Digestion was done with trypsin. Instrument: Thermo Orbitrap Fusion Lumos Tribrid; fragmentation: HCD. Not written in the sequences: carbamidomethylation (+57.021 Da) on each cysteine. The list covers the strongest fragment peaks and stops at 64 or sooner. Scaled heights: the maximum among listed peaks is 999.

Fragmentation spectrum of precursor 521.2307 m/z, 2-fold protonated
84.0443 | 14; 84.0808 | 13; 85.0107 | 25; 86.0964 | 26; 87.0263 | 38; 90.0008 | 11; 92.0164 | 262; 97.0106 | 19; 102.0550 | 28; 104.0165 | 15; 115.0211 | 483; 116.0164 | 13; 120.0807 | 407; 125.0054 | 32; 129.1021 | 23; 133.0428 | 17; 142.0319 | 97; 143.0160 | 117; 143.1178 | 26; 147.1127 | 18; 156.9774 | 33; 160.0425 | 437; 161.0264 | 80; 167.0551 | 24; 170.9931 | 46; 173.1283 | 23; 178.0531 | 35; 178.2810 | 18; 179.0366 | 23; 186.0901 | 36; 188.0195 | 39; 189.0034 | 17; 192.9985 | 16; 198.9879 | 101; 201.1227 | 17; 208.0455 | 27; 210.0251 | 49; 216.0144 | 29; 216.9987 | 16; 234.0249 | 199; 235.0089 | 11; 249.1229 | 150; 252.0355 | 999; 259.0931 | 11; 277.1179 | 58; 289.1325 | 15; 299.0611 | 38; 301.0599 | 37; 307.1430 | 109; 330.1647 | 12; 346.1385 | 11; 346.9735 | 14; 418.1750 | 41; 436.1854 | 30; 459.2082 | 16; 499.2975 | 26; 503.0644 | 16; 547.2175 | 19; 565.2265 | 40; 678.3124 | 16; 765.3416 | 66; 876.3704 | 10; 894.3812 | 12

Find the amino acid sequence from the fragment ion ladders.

Precursor m/z 521.2307, charge 2+, neutral mass 1040.447 Da.

With water plus a proton (19.018) as the starting point, the y ladder from the C-terminus reads:
y1 147.1127: +128.0949 = K
y2 307.1430: +160.0303 = C(+57.02)
y3 436.1854: +129.0424 = E
y4 565.2265: +129.0411 = E
y5 678.3124: +113.0859 = L/I
y6 765.3416: +87.0292 = S
y7 894.3812: +129.0396 = E
Last y -> MH+ (whole peptide): 147.07 = F

The matched peptide is FESLEECK, calculated mass 1040.448 Da. The steps do not tell L from I, so the letters chosen there are not shown by the ladders.

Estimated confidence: high, 99%
Labelled peaks: 120.0807 is F immonium; 249.1229 is a2; 307.1430 is y2; 765.3416 is y6; 277.1179 is b2; 418.1750 is y3-H2O; 565.2265 is y4; 436.1854 is y3; 102.0550 is E immonium; 86.0964 is L/I immonium; 129.1021 is y1-H2O; 547.2175 is y4-H2O; 147.1127 is y1; 133.0428 is C(cam) immonium; 459.2082 is internal ESLE; 678.3124 is y5; 289.1325 is y2-H2O; 84.0443 is E-H2O immonium; 84.0808 is K-NH3 immonium; 894.3812 is y7; 330.1647 is internal ESL; 346.1385 is b3-H2O; 876.3704 is y7-H2O